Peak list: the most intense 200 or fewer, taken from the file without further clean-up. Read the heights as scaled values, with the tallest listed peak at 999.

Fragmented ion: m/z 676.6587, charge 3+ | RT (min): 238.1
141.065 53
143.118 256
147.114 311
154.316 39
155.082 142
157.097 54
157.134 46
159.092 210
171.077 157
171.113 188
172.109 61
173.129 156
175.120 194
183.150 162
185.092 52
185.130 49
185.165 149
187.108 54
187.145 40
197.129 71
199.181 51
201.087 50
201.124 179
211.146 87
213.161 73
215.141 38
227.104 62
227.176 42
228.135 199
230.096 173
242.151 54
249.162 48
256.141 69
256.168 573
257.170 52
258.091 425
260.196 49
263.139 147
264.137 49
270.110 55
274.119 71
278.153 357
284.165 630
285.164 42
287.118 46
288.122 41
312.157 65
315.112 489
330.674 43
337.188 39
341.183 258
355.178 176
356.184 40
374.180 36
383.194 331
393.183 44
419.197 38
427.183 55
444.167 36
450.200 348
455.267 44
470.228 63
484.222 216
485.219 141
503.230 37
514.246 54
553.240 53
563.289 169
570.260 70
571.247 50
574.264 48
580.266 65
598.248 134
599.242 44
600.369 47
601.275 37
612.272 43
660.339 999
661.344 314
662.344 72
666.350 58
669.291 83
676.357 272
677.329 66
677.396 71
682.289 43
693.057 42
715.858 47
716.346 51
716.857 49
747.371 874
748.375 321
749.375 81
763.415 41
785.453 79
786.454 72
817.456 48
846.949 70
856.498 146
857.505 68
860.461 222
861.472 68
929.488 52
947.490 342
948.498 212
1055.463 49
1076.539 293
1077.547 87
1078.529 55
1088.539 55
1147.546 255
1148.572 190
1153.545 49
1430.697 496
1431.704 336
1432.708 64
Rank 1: [+42.0106]-AGLGPC[+57.0215]PWAESLSPIGDMK
Confidence: confident
Other candidates: none close
Mods: acetylation on the N-terminus and carbamidomethylation on C6
Monoisotopic mass: 2026.9492 Da
Precursor error: +2.5 ppm
Species: Homo sapiens
Observed mass: 2026.954 Da
Order taken from the database: A1-G2, P5-C6, P7-A9
Fragment ions: 147.114: y1, 278.153: y2, 393.183: y3, 450.200: y4, 563.289: y5, 660.339: y6, 330.674: y6²⁺, 747.371: y7, 860.461: y8, 947.490: y9, 1076.539: y10, 1430.697: y13, 715.858: y13²⁺, 171.077: b2, 284.165: b3, 341.183: b4, 929.488: y9-H2O, 580.266: b6-H2O, 256.168: a3, 143.118: int GL-CO, 155.082: int GP, 157.097: int SP-CO, 171.113: int GL, 173.129: int SL-CO, 183.150: int PI-CO, 185.092: int SP, 201.087: int AE, 201.124: int SL, 211.146: int PI, 228.135: int GLG, 230.096: int PC[+57.0215]-CO, 258.091: int PC[+57.0215], 270.110: int AES-H2O, 288.122: int AES, 315.112: int GPC[+57.0215], 355.178: int PWA, 383.194: int PIGD, 484.222: int PWAE, 159.092: Imm-W, 257.170: a3 13C, 356.184: int PWA 13C, 661.344: y6 13C, 662.344: y6 13C2, 748.375: y7 13C, 749.375: y7 13C2, 948.498: y9 13C, 1077.547: y10 13C, 1431.704: y13 13C, 1432.708: y13 13C2

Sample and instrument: Sample organism: Homo sapiens. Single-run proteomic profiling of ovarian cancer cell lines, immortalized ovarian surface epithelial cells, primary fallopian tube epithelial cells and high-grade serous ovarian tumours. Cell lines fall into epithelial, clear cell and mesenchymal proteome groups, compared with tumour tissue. Sample conditions: material: high-grade serous ovarian tumour tissue; clinical group: high-grade serous ovarian cancer. Fragmented using HCD.